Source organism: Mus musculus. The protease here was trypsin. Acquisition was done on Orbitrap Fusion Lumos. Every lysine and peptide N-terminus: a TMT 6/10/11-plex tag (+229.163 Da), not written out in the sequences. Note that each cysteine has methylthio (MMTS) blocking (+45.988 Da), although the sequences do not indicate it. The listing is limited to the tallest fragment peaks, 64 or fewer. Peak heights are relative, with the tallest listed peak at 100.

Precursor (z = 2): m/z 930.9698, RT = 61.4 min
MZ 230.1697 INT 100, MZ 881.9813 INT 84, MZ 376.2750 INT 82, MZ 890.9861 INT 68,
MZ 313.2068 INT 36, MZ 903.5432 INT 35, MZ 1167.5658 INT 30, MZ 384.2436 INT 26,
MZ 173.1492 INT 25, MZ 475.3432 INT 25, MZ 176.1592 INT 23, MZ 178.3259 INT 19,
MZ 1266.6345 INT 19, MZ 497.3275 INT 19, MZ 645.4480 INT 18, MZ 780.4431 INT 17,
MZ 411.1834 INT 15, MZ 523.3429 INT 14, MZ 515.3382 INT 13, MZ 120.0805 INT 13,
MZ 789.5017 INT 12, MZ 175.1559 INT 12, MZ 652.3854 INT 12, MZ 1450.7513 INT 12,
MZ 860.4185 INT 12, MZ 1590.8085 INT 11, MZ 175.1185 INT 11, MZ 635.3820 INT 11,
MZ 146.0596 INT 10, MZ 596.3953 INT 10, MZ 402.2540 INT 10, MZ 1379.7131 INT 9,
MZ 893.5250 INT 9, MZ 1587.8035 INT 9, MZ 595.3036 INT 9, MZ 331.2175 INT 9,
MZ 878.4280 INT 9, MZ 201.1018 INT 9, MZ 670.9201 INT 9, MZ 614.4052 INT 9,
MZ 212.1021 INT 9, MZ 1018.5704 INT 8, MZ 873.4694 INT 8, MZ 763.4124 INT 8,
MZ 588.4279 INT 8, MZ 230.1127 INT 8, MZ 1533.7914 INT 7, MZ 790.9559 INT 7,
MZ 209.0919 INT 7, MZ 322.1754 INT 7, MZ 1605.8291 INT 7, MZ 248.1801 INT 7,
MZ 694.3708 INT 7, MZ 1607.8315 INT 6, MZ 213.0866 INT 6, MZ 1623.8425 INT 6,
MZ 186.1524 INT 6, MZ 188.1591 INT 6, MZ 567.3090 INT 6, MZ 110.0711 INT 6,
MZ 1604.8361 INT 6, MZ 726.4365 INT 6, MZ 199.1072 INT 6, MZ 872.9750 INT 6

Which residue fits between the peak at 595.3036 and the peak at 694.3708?
The spacing comes out at 99.0672. That corresponds to valine (V), residue mass 99.0684.

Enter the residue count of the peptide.
Residues: 13.

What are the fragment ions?
376.2750: y1 +K; 475.3432: y2 +V; 588.4279: y3 +L; 645.4480: y4 +G; 789.5017: y6 +GS; 903.5432: y7 +N; 1018.5704: y8 +D; 1167.5658: y9 +C; 1266.6345: y10 +V; 1379.7131: y11 +L; 1450.7513: y12 +A; 411.1834: b1 +T[Phospho]; 595.3036: b3 +AL; 694.3708: b4 +V; 384.2436: b2-H3PO4; 497.3275: b3-H3PO4; 596.3953: b4-H3PO4; 860.4185: b6-H3PO4; 567.3090: a3; 881.9813: parent-H3PO4++; 230.1697: intact tag

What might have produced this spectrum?
1. T[Phospho]ALVCDNGSGLVK (99%)